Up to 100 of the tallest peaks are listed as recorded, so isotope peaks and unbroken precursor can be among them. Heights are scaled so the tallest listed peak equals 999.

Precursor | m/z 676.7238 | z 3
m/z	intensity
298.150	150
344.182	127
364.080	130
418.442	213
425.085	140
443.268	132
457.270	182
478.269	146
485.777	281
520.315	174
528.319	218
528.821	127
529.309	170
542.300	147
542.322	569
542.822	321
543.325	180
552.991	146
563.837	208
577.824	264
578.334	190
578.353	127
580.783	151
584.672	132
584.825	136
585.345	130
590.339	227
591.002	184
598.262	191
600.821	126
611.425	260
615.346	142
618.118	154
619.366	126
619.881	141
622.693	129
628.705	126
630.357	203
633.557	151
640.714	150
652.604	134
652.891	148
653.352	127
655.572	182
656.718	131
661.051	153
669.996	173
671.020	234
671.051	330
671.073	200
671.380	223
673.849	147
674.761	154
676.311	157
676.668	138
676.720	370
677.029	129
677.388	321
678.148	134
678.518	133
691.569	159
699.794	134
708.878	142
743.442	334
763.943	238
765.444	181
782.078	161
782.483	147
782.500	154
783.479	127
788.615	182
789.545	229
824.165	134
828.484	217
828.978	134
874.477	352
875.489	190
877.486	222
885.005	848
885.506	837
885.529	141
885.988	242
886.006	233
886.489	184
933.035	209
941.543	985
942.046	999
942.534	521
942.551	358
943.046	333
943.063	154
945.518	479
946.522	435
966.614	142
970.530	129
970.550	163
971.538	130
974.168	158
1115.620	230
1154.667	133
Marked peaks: 615.35 = y5, 743.44 = y6 +K, 874.48 = y7 +M, 945.52 = y8 +A, 1115.62 = y10 +GL, 611.43 = b6, 782.48 = b8 +GN, 457.27 = b9(2+) +M, 970.55 = b10 +G, 485.78 = b10(2+), 542.32 = b11(2+) +L, 1154.67 = b12 +A, 763.94 = b15(2+) +MKL, 885.01 = b17(2+) +QN, 941.54 = b18(2+) +L, 933.04 = b18-NH3(2+), 942.55 = a10, 671.05 = precursor-NH3(3+), 676.72 = precursor(3+), 542.82 = b11(2+) M+1, 543.33 = b11(2+) M+2, 671.38 = precursor-NH3(3+) M+1, 783.48 = b8 M+1, 885.51 = b17(2+) M+1, 886.01 = b17(2+) M+2, 942.05 = b18(2+) M+1, 946.52 = y8 M+1
What it could be:
* GKLKIAGNMGLAMKLQNLQ [secure, 99%]
Molecular formula: C88H158N26O24S2; Monoisotopic mass: 2027.1384 Da; Matched intensity: 44%; Bonds covered: 11 of 18; Observed mass: 2027.150 Da; Order taken from the database: G1-A6, G7-N8, Q16-N17

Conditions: The biological material was derived from Mus musculus. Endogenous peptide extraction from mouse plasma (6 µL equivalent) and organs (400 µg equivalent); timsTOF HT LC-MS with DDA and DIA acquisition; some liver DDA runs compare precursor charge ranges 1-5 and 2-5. Conditions of this sample: material: liver; extract: endogenous peptide extract. Take into account that no protease digestion was applied to these peptides. Acquisition was done on timsTOF HT.